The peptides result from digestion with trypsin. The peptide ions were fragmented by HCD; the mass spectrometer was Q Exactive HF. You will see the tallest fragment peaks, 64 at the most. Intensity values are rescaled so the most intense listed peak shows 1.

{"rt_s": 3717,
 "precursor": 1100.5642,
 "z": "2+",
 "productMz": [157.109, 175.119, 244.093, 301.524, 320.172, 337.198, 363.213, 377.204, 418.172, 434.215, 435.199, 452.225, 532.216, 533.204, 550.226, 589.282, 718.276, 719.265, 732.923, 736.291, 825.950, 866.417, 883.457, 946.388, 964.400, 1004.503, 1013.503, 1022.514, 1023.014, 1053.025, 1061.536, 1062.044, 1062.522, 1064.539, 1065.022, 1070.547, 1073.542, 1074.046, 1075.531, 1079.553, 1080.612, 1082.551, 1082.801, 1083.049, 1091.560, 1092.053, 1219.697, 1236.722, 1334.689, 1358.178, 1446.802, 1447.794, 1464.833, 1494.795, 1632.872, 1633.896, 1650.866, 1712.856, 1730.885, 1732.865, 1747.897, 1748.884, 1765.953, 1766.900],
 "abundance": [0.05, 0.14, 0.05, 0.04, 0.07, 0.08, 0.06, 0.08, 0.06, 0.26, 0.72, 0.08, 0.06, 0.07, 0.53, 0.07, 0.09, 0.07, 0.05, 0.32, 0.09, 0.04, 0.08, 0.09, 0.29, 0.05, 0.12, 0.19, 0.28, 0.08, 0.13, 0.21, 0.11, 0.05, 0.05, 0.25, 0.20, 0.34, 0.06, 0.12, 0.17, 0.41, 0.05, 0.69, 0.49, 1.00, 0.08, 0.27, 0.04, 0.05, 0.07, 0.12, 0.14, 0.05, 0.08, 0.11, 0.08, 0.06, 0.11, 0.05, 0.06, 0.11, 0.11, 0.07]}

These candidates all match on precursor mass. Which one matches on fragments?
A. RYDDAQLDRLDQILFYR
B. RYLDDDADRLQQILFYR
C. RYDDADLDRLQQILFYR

C

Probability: 0.99
Assignments: precursor-17^2 at 1092.053; b3 at 435.199; b4 at 550.226; precursor-18^2 at 1091.560; b6 at 736.291; b8 at 964.400; y16^2 isotope at 1023.014; y9 at 1236.722; y16^2 at 1022.514; y8 at 1080.612; y1 at 175.119; y11 at 1464.833; y11-17 at 1447.794; b16^2 at 1013.503; y14-17 at 1748.884; b8-18 at 946.388; y13^2 at 825.950; b6-18 at 718.276; y9-17 at 1219.697; y14^2 at 883.457; y13-18 at 1632.872; b6-17 at 719.265; b4-17 at 533.204; b2 at 320.172; b3-17 at 418.172; b4-18 at 532.216; y14-18 at 1747.897; b16-18^2 at 1004.503; y1-18 at 157.109; y11^2 at 732.923